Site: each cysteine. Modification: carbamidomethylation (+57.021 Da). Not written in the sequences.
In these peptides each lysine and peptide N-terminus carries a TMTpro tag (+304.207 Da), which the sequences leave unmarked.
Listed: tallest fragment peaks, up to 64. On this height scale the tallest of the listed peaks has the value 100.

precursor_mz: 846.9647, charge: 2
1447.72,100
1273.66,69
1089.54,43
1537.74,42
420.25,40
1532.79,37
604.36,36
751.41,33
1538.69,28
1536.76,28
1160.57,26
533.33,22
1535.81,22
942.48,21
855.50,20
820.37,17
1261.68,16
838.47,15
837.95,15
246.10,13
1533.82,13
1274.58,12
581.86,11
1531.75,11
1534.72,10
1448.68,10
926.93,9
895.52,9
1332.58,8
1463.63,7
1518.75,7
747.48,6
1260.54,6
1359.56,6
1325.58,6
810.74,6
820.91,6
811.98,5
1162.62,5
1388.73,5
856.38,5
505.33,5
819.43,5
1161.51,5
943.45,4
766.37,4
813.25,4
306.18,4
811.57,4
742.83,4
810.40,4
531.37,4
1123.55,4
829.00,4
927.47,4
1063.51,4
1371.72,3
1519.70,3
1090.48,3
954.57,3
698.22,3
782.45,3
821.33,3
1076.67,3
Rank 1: DLAFSPQVVADAR (confidence 99%)
Modifications: only the fixed ones; Elemental formula: C69[13C]7H122N18[15N]2O23; Mass error: -1.1 ppm; Bond coverage: 10 of 12; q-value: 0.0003; Protein's organism: Streptomyces formicae; Precursor neutral mass: 1691.915 Da; Residues the ladder does not order: P6-Q7, A10-D11
Ions assigned:
y2: 246.10
b1: 420.25
a2: 505.33
y5: 531.37
b2: 533.33
b3: 604.36
b4: 751.41
a5: 810.40
b5-H2O: 820.37
precursor-H2O²⁺: 837.95
b5: 838.47
y8: 855.50
y8 M+1: 856.38
y9: 942.48
y9 M+1: 943.45
b7: 1063.51
y10: 1089.54
y10 M+1: 1090.48
y11: 1160.57
y11 M+1: 1161.51
b8: 1162.62
b9: 1261.68
y12: 1273.66
y12 M+1: 1274.58
b11: 1447.72
b11 M+1: 1448.68
b12: 1518.75
b12 M+1: 1519.70

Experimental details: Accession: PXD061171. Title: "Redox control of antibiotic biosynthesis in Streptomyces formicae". Species: Streptomyces formicae. Digestion enzyme: trypsin. Acquisition: CID on Orbitrap Eclipse. Fragments were measured at unit resolution, so match them within 0.5 m/z.